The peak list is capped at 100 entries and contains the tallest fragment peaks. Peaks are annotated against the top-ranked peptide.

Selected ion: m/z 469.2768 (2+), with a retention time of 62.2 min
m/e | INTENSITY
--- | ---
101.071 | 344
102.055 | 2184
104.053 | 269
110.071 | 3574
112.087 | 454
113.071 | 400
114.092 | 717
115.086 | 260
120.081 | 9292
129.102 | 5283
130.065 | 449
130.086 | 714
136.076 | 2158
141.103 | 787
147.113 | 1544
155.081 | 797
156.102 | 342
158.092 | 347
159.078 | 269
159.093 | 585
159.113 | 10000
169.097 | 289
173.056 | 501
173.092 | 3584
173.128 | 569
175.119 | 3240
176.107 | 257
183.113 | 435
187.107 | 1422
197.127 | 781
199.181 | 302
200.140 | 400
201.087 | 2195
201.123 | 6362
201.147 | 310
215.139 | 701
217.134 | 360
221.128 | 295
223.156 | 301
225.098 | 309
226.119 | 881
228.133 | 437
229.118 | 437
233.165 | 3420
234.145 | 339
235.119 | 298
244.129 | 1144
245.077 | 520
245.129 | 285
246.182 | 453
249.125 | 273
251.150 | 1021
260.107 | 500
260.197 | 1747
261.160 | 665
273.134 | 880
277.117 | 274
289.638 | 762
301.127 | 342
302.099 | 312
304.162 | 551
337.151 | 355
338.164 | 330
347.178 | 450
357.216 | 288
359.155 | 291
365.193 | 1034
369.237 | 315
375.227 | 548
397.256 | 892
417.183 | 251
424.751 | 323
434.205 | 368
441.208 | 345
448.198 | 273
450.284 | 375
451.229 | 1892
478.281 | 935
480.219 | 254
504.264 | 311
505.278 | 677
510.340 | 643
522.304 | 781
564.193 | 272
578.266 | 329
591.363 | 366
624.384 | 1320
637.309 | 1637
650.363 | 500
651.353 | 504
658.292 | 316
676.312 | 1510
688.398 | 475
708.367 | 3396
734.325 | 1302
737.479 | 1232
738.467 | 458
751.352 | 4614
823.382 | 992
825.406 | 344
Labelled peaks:
- 102.06: imm E
- 110.07: imm H
- 129.10: y(1)-H2O
- 130.09: y(1)-NH3
- 147.11: y(1)
- 173.09: a(2)
- 201.09: b(2)
- 260.20: y(2)
- 369.24: y(6) 2+
- 397.26: y(3)
- 424.75: y(7)-H2O 2+
- 510.34: y(4)
- 624.38: y(5)
Proposed peptide: AEINLHLK
ID confidence: probable
Could also be: none
Mods: none
Precursor mass error: -0.2 ppm
Matched intensity: 22%
Organism: Cupriavidus metallidurans
Precursor neutral mass: 936.539 Da
Specificity: one end was not made by the enzyme

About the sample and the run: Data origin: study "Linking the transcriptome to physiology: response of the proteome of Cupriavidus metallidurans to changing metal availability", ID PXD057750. Material from Cupriavidus metallidurans CH34 was analysed. Conditions of this sample: medium: Tris-buffered mineral salt medium with sodium gluconate. The proteins underwent trypsin digestion. The peptide ions were fragmented by HCD; the mass spectrometer was Orbitrap Exploris 480.